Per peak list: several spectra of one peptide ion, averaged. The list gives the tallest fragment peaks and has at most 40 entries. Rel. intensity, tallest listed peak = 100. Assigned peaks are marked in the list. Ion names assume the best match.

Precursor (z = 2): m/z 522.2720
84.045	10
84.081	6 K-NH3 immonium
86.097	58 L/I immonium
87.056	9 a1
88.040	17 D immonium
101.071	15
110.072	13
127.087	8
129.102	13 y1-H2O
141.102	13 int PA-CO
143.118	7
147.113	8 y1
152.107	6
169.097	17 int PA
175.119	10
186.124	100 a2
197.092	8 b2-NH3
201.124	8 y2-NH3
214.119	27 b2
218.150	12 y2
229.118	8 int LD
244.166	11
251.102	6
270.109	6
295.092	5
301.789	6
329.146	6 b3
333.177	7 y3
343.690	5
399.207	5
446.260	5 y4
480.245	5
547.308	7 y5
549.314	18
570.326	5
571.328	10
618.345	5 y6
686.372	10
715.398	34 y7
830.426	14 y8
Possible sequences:
* NVDPATLDAK (confidence 0.99)
Mods: none
Elemental formula: C44H74N12O17
Theoretical neutral mass: 1042.5295 Da
Protein's organism: Escherichia coli

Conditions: Source organism: Escherichia coli. The technique used to fragment the peptides was HCD.